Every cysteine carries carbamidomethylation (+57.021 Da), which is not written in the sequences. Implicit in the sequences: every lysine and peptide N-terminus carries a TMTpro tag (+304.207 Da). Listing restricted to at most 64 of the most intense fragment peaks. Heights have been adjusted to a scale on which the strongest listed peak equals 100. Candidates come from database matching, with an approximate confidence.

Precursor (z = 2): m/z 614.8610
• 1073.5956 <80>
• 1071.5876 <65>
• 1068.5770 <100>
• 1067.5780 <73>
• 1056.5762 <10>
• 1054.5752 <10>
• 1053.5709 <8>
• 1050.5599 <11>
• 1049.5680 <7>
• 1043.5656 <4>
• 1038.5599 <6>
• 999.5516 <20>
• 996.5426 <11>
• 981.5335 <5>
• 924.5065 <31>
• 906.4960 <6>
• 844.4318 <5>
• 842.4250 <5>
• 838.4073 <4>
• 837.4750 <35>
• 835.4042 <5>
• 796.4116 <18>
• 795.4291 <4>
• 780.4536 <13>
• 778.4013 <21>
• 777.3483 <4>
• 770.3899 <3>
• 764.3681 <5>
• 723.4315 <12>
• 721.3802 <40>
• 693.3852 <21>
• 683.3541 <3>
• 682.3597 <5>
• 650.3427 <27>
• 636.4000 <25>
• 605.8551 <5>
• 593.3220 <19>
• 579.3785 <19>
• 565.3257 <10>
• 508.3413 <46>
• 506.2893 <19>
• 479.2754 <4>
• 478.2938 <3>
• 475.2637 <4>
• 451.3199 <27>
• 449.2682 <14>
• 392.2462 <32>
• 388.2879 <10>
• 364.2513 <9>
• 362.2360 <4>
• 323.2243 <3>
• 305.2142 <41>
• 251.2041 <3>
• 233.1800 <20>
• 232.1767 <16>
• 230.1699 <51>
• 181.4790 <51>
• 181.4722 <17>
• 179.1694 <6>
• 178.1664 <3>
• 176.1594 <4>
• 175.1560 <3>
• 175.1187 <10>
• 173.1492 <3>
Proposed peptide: SGGSGAGK
Estimated probability: 99%
Close rivals: none found
Elemental formula: C39[13C]14H91N11[15N]4O17; Calculated mass: 1227.7068 Da; Error: +0.5 ppm; Share of listed intensity explained: 38%; Bonds covered: 7 of 7; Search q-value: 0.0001; Neutral mass: 1227.707 Da; Residues whose order the peaks leave open: none
Peak annotations: 305.21 (intact tag), 364.25 (a1), 392.25 (b1), 449.27 (b2), 451.32 (y1), 478.29 (a3), 506.29 (b3), 508.34 (y2), 565.33 (a4), 579.38 (y3), 593.32 (b4), 605.86 (prec-H2O(2+)), 636.40 (y4), 650.34 (b5), 693.39 (a6), 721.38 (b6), 723.43 (y5), 778.40 (b7), 780.45 (y6), 837.48 (y7)

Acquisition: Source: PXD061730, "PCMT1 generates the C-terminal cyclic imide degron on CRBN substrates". Species listed for the study: Homo sapiens and Mus musculus. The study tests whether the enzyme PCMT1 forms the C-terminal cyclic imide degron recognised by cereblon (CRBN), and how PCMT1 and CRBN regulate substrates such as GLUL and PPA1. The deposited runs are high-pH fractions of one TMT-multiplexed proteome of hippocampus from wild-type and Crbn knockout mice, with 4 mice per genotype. Sample details: run type: fraction series; material: hippocampus; tmt channels: wild type and Crbn knockout mice (4 each); fraction: 7. The enzyme used for digestion was trypsin. Acquisition details: instrument Orbitrap Eclipse, fragmentation HCD.